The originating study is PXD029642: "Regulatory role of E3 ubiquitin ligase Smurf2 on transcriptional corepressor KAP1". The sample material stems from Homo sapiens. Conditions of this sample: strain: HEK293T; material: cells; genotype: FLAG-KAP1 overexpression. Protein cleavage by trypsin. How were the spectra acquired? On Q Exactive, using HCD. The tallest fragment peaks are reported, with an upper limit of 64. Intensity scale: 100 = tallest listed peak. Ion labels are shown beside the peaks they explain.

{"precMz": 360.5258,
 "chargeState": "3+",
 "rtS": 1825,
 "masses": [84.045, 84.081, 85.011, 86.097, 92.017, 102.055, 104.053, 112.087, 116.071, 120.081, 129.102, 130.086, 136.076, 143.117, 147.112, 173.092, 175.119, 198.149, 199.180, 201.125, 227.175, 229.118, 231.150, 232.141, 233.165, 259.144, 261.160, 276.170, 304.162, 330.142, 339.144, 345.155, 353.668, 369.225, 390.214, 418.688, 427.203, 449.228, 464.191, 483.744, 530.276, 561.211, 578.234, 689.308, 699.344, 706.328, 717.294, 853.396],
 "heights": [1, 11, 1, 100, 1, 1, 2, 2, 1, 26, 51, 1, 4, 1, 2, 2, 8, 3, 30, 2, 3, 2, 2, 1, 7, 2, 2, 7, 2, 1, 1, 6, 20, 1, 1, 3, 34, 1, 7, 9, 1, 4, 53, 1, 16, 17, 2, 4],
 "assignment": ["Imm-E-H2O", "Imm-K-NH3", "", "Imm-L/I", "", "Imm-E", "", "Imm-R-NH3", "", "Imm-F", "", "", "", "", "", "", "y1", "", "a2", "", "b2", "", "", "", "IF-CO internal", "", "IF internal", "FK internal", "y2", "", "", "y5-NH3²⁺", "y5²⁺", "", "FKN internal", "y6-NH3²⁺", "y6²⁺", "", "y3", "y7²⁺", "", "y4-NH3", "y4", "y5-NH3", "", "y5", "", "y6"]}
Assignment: LIFKNC[+57.0215]ER (very high)
Modifications: carbamidomethylation on C6
Molecular formula: C47H78N14O13S
Theoretical neutral mass: 1078.5593 Da
Mass error: -3.5 ppm
Share of listed intensity explained: 78%
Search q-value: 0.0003
From protein: E3 ubiquitin-protein ligase TRIM33 (TRIM33, Q9UPN9)
Protein positions: 1030-1037